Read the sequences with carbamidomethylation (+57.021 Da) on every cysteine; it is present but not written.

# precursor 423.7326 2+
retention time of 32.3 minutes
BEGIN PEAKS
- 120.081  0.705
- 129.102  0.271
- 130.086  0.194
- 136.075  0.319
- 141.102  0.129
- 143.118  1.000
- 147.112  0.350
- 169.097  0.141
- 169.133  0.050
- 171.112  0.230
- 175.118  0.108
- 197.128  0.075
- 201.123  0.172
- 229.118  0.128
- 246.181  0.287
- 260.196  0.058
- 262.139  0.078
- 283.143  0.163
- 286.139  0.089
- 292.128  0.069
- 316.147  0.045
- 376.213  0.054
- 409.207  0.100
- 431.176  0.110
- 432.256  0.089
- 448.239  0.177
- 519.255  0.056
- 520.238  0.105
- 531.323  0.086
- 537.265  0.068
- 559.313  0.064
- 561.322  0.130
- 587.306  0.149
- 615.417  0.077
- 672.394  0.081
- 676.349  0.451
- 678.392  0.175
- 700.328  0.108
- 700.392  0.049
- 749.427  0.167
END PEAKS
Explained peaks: 147.112 y(1)+ | 246.181 y(2)+ | 448.239 y(4)+ | 561.322 y(5)+ | 676.349 y(6)+ | 171.112 b(2)+ | 286.139 b(3)+ | 129.102 y(1)-H2O+ | 130.086 y(1)-NH3+ | 143.118 a(2)+ | 201.123 int IS | 229.118 int LD | 316.147 int DIS | 431.176 int DISD
Putative peptide: GLDISDVK (0.99)
Error: +1.4 ppm
Precursor neutral mass: 845.451 Da
Order not fixed by the main ion series: G1-L2, S5-D6

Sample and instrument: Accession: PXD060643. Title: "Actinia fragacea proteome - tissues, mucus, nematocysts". The sample comes from Actinia fragacea. The sample: material: nematocysts; extract: SDT buffer protein extract, trypsin digest. The proteins had been digested by trypsin. Instrument | Q Exactive HF.